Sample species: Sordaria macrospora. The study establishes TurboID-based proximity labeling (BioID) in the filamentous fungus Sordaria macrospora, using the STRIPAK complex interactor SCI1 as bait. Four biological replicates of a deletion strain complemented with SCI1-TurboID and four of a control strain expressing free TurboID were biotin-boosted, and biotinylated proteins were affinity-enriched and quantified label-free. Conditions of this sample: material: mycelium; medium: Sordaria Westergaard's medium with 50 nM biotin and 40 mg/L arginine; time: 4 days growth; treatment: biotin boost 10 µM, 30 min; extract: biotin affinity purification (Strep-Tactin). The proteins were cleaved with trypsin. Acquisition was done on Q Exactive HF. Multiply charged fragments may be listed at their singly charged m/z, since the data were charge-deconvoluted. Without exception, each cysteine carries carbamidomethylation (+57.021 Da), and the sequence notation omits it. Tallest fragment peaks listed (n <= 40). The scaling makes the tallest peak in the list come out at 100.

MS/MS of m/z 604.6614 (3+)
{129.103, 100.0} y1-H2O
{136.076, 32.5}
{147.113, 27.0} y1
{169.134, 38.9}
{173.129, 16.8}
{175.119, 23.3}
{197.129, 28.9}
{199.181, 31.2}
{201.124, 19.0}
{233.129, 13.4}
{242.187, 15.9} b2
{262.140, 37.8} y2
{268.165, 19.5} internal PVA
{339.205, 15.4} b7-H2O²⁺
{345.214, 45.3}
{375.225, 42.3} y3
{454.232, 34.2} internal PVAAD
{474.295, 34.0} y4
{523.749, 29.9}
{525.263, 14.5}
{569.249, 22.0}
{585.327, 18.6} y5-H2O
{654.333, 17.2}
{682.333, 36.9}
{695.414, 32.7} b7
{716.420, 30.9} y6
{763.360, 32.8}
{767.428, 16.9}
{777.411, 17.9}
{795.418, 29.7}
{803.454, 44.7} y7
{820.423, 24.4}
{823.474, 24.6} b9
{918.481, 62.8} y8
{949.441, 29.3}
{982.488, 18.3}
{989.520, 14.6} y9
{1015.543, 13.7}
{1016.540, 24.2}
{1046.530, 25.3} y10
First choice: LKPVAADAGADSIEVLDK
Certainty: 0.99
Molecular formula: C79H134N20O28; Theoretical neutral mass: 1810.9676 Da; Error: -2.9 ppm; Protein match: Succinate dehydrogenase [ubiquinone] flavoprotein subunit, mitochondrial (SMACR_01605, A0A8S9A099); Protein positions: 483-500; Organism: Sordaria macrospora